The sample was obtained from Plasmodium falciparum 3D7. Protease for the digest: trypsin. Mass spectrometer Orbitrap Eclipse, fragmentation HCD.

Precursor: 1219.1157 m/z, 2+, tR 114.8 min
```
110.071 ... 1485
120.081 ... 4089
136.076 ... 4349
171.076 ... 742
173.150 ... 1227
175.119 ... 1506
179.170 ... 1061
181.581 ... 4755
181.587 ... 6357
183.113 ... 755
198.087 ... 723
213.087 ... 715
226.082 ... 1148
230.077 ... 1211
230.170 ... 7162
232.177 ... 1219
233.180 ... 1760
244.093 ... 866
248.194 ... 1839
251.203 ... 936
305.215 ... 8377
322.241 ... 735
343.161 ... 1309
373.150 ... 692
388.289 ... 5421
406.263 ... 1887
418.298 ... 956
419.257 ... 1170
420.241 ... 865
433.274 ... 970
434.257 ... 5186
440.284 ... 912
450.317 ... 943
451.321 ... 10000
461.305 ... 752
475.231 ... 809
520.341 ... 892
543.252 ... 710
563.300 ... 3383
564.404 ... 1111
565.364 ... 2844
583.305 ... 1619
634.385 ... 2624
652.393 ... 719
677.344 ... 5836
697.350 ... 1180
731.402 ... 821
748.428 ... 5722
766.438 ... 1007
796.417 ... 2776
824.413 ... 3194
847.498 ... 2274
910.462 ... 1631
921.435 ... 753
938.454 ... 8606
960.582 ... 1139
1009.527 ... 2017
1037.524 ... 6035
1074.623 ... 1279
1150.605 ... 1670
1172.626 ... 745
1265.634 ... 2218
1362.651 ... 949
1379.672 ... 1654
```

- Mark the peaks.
  y1 (451.321), y2 (565.364), b1 (434.257), b2 (563.300), b3 (677.344), b4 (824.413), b5 (938.454), b6 (1037.524), b7 (1150.605), b8 (1265.634), b9 (1379.672), y3-H3PO4 (634.385), y4-H3PO4 (748.428), y5-H3PO4 (847.498), y6-H3PO4 (960.582), y7-H3PO4 (1074.623), b5-NH3 (921.435), b9-NH3 (1362.651), a1 (406.263), a4 (796.417), a5 (910.462), a6 (1009.527), EN-H2O internal (226.082), DN internal (230.077), EN internal (244.093), IDN internal (343.161), NFNV internal (475.231), immonium F (120.081), intact tag (305.215)

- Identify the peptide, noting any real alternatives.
  (tmtpro)-EENFNVIDNIVNS(ph)NK(tmtpro)
Conf.: almost certain, 99%

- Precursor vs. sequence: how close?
  Error -0.6 ppm vs. calculated m/z 1219.1164.

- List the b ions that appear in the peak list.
  b1, b2, b3, b4, b5, b6, b7, b8 and b9.